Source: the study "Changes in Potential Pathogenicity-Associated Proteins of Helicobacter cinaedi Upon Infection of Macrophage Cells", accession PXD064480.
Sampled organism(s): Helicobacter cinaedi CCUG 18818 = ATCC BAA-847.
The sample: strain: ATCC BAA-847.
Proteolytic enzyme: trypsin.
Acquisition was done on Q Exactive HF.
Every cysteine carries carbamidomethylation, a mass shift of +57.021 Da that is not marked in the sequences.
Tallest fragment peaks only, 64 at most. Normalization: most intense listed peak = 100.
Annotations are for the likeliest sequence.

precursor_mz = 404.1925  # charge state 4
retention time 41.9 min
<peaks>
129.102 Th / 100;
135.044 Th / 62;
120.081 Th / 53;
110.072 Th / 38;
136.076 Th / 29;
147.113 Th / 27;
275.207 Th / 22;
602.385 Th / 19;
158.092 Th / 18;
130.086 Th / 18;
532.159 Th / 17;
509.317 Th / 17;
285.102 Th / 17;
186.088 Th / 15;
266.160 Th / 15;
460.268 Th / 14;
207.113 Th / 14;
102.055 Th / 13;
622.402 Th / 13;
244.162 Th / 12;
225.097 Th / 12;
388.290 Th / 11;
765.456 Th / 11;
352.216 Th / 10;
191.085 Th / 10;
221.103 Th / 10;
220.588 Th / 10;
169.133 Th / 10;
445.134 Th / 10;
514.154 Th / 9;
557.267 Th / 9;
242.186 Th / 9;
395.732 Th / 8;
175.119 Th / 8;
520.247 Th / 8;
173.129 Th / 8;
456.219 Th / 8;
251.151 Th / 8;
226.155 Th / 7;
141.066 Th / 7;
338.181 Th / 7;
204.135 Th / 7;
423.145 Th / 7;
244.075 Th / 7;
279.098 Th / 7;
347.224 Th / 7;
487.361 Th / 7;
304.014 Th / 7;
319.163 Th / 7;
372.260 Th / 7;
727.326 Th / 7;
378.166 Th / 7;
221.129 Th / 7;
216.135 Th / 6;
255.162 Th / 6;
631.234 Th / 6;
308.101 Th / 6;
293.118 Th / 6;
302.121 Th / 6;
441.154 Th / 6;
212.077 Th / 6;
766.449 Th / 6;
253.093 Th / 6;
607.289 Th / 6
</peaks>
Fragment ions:
  147.113 y1
  275.207 y2
  388.290 y3
  487.361 y4
  602.385 y5
  765.456 y6
  285.102 b2
  445.134 b3
  532.159 b4
  631.234 b5
  129.102 y1-H2O
  130.086 y1-NH3
  221.103 b2-CH4SO
  514.154 b4-H2O
  378.166 int(YDV)
  110.072 immonium H
  136.076 immonium Y
Best hit: M(ox)HCSVM(ox)AYDVIKK 99%
Modified residues: oxidation on M1 and oxidation on M6; Formula: C68H112N18O21S3; Cleavages seen: 10 of 12; Protein: Nitrogen fixation protein NifU (HCBAA847_0472, A0AAI8MLA6); Organism: Helicobacter cinaedi; Precursor neutral mass: 1612.741 Da